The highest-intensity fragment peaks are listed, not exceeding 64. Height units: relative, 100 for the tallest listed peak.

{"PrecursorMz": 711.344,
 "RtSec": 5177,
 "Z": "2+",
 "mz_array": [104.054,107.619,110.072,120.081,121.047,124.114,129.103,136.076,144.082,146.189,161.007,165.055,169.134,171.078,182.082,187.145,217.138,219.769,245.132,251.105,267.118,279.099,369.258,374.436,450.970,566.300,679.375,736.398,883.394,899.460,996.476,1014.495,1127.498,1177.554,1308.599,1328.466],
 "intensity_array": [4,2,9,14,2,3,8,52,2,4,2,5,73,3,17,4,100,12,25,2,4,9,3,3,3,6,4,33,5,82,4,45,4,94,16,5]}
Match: IMYDYGLRDLY [very high, 99%]
Elemental formula: C66H96N14O19S
Calculated monoisotopic mass: 1420.6697 Da
Explained intensity: 75%
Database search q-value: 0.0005
From protein: Rab GTPase-activating protein 1-like (RABGAP1L, Q5R372)
Position in protein: 646-656
Species: Homo sapiens
Measured neutral mass: 1420.673 Da
Stretches of unproven order: R8-D9
Annotated peaks: 104.054 = imm M, 136.076 = imm Y, 182.082 = y1+, 217.138 = a2+, 245.132 = b2+, 251.105 = internal-YD-CO, 279.099 = internal-YD, 566.300 = y4+, 679.375 = y5+, 736.398 = y6+, 899.460 = y7+, 996.476 = y8-H2O+, 1014.495 = y8+, 1127.498 = b9+, 1177.554 = y9+, 1308.599 = y10+

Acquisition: The sample originates from Homo sapiens. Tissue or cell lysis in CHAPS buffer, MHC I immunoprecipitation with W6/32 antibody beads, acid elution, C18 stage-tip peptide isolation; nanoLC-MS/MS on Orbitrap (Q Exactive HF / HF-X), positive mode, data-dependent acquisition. Sample conditions: extract: MHC class I immunoprecipitated peptides. No protease was added before measurement.